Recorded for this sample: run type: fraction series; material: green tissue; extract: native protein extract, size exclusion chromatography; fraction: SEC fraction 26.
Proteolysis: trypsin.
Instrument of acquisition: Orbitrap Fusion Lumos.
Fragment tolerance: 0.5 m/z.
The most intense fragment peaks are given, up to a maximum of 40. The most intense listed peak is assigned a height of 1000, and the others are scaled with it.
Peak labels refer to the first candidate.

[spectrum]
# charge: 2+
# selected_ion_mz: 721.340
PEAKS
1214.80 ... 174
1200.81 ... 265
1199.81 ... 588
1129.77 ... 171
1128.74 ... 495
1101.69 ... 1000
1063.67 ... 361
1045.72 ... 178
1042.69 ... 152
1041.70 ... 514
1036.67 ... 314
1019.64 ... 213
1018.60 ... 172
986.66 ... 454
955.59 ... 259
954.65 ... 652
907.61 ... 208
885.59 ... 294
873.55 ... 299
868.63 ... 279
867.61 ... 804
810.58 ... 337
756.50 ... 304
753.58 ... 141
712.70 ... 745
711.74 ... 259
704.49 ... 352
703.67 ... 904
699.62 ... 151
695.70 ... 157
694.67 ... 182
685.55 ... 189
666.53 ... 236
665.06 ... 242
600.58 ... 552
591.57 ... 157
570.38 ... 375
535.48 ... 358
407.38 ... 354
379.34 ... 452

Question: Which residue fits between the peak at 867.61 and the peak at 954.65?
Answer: That is a gap of 87.04, so it matches serine (S) (residue mass 87.03).

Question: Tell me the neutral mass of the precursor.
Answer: Multiplying (m/z − 1.00728) by 2 gives a neutral mass of 1440.665 Da.

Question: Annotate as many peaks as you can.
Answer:
| m/z | ion |
|---|---|
| 379.34 | y3 |
| 535.48 | y5 |
| 591.57 | y13-H2O++ |
| 600.58 | y13++ |
| 665.06 | y14++ |
| 666.53 | y6 |
| 712.70 | parent-H2O++ |
| 753.58 | y7 |
| 810.58 | y8 |
| 867.61 | y9 |
| 868.63 | y9 iso1 |
| 907.61 | b10 |
| 954.65 | y10 |
| 955.59 | y10 iso1 |
| 1041.70 | y11 |
| 1042.69 | y11 iso1 |
| 1045.72 | b12-H2O |
| 1063.67 | b12 |
| 1128.74 | y12 |
| 1129.77 | y12 iso1 |
| 1199.81 | y13 |
| 1200.81 | y13 iso1 |

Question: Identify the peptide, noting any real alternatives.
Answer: IEASSSGGSMGVGFR (99%)

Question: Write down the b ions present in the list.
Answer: b10 and b12.

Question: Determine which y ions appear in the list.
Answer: y3, y5, y6, y7, y8, y9, y10, y11, y12, y13 and y14.

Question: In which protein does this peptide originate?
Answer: Uncharacterized protein (SELMODRAFT_425857, D8SUI6), residues 88 to 102.